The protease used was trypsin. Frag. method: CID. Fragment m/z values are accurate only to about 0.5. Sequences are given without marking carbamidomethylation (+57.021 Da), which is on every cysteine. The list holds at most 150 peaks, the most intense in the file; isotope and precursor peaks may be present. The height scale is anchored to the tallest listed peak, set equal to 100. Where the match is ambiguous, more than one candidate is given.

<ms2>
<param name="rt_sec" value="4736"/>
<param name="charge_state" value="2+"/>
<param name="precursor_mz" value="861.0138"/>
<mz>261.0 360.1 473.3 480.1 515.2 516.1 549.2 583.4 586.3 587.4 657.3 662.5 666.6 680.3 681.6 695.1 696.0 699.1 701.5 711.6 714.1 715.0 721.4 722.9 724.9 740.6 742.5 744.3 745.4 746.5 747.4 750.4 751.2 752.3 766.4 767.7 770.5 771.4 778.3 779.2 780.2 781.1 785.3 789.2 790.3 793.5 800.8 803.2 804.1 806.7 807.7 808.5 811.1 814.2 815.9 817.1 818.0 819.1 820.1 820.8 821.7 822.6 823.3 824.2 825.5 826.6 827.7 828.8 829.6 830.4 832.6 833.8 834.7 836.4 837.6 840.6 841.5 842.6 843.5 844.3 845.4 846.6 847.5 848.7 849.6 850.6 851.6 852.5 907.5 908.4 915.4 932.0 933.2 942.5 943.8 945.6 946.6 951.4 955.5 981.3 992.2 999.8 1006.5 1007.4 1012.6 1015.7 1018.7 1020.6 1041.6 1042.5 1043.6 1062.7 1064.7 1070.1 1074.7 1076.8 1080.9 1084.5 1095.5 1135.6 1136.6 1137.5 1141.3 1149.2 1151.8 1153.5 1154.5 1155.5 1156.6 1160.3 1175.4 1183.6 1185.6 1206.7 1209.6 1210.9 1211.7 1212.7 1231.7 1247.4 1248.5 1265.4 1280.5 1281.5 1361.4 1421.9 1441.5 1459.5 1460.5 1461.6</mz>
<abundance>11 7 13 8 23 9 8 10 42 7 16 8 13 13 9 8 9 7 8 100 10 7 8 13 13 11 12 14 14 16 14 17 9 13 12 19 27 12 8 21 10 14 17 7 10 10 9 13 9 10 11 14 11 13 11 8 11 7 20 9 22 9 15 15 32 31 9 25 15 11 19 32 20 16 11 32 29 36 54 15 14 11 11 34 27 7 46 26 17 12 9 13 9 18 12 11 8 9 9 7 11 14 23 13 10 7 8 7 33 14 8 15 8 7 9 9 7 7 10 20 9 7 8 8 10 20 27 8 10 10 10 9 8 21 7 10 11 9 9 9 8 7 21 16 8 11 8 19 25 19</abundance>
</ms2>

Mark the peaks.
y15^2 at 711.6; precursor-18^2 at 851.6; y6 at 586.3; y11 at 1041.6; y9 at 841.5; y8 at 770.5; y5 at 515.2; b13 at 1206.7; b12 at 1135.6; y10 at 942.5; y7 at 657.3; y11 iso1 at 1042.5; b7 at 680.3; y8 iso1 at 771.4; y13 at 1211.7; y15 at 1421.9; b12 iso1 at 1136.6; y13 iso1 at 1212.7; y5 iso1 at 516.1; b11 at 1064.7; b7-18 at 662.5; b6-18 at 549.2; y6 iso1 at 587.4

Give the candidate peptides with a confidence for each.
EGIPIGIVTAIAAPASIK 99%

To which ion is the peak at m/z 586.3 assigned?
The peak at m/z 586.3 comes from y6, that is, the last 6 residues (APASIK), charge 1+.

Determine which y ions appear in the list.
y5, y6, y7, y8, y9, y10, y11, y13 and y15.